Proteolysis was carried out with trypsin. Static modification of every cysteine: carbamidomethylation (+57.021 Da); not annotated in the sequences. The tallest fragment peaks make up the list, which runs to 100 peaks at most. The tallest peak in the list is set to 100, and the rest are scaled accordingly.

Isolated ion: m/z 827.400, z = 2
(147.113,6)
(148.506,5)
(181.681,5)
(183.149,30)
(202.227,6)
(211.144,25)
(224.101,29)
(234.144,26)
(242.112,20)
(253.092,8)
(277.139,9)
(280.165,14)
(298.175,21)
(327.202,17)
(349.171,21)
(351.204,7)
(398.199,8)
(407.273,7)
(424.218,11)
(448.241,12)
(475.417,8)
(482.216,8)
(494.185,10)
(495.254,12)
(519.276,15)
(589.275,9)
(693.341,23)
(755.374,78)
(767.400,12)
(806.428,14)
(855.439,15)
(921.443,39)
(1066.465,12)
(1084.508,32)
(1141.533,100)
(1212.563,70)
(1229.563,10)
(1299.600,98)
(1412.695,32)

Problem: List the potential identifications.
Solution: GSPLSAGYDLSSAVDSK (0.99)

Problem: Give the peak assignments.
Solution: {"y1": 147.11, "int(PL-CO)": 183.15, "int(PL)": 211.14, "b3-H2O": 224.10, "y2": 234.14, "b3": 242.11, "int(SPL-H2O)": 280.17, "int(SPL)": 298.18, "y3": 349.17, "b5-H2O": 424.22, "y4": 448.24, "b6-H2O": 495.25, "y5": 519.28, "y6-NH3": 589.28, "y7": 693.34, "y15(2+)": 755.37, "y8": 806.43, "y9": 921.44, "y10": 1084.51, "y11": 1141.53, "y12": 1212.56, "y13": 1299.60, "y14": 1412.70}

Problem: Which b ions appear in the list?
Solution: b3.

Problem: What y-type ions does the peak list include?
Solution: y1, y2, y3, y4, y5, y7, y8, y9, y10, y11, y12, y13, y14 and y15.

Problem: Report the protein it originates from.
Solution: Deoxyuridine 5'-triphosphate nucleotidohydrolase (DUT, Q9STG6), residues 44 to 60 (not unique: other genes encoding it, 3).